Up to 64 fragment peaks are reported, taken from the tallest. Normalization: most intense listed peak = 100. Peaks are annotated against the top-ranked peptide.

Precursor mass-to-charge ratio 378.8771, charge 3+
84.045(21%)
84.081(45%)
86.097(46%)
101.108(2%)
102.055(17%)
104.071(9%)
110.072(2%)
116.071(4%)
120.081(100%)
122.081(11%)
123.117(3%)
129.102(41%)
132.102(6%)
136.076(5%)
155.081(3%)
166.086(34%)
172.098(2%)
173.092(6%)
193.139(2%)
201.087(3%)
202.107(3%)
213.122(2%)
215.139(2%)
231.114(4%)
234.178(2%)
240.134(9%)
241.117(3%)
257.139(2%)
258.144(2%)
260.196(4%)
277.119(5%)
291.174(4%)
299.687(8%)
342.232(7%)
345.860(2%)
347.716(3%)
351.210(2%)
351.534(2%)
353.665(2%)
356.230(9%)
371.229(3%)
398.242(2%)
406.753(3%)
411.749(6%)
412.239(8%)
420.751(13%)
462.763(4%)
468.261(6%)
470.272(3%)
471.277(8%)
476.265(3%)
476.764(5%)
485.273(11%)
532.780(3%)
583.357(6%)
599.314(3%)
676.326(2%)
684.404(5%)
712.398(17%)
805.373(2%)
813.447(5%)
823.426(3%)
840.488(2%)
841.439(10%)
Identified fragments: 84.045 [Imm-E-H2O], 84.081 [Imm-K-NH3], 86.097 [Imm-L/I], 101.108 [a1], 102.055 [Imm-E], 120.081 [Imm-F], 166.086 [y1], 213.122 [b4-NH3²⁺], 240.134 [b2-H2O], 241.117 [b2-NH3], 258.144 [b2], 277.119 [y2-H2O], 291.174 [b5-NH3²⁺], 299.687 [b5²⁺], 347.716 [b6-NH3²⁺], 356.230 [b6²⁺], 371.229 [b3], 411.749 [b7-H2O²⁺], 412.239 [b7-NH3²⁺], 420.751 [b7²⁺], 470.272 [int(ELAR)], 476.265 [b8-H2O²⁺], 476.764 [b8-NH3²⁺], 485.273 [b8²⁺], 676.326 [y5-NH3], 840.488 [b7]
Assignment: KELARIEEF
Estimated confidence: secure, 99%
Alternatives: -
Elemental formula: C51H83N13O16

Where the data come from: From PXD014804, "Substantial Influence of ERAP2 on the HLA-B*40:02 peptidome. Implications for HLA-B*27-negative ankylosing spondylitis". The origin of the sample is Homo sapiens. The study asks how the aminopeptidase ERAP2 shapes the peptide repertoire presented by HLA-B*40:02, an MHC class I allele linked to ankylosing spondylitis. HLA-B*40:02-bound peptides from wild-type and CRISPR ERAP2-knockout C1R-B*40:02 transfectant cells were compared by label-free quantitative LC-MS/MS, with three independent preparations per cell line. The sample: strain: HMy2.C1R transfected with HLA-B*40:02; material: B lymphoblastoid cells; extract: HLA class I-bound peptides (W6/32 immunoaffinity, acid elution). The peptides were not produced by a protease digestion step. Acquired on Q Exactive with HCD.